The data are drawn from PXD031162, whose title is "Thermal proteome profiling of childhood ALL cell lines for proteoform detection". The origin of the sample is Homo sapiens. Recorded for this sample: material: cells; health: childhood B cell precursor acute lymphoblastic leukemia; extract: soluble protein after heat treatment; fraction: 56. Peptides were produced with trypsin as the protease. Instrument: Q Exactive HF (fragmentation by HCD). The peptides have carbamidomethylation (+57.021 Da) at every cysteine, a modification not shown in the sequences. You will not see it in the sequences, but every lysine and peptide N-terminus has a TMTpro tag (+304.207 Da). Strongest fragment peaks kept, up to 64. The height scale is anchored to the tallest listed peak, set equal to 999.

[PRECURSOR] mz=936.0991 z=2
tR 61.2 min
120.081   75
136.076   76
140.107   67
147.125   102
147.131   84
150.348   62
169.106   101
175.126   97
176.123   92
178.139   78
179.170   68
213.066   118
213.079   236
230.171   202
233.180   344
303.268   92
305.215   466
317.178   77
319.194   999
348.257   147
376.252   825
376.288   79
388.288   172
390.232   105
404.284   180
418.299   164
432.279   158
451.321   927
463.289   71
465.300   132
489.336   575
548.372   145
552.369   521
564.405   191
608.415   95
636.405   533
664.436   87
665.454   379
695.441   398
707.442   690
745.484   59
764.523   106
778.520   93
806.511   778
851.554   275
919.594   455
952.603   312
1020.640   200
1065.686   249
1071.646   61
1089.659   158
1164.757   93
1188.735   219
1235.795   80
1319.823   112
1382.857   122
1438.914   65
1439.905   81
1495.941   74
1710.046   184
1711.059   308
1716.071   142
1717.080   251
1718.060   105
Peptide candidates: {"AIFAVLTSVLTK": "confident, 99%"}
PTMs: only the fixed ones
Elemental formula: C76[13C]14H153N15[15N]4O22
Mass error: +2.6 ppm
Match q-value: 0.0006
Taxon: Homo sapiens
Order not shown by the fragments: none
What each peak is: 120.081 (F immonium) | 305.215 (tag ion) | 348.257 (a1) | 376.252 (b1) | 451.321 (y1) | 489.336 (b2) | 552.369 (y2) | 608.415 (a3) | 636.405 (b3) | 665.454 (y3) | 707.442 (b4) | 764.523 (y4) | 778.520 (a5) | 806.511 (b5) | 851.554 (y5) | 919.594 (b6) | 952.603 (y6) | 1020.640 (b7) | 1065.686 (y7) | 1089.659 (b8-H2O) | 1164.757 (y8) | 1188.735 (b9-H2O) | 1235.795 (y9) | 1319.823 (b10) | 1382.857 (y10) | 1495.941 (y11)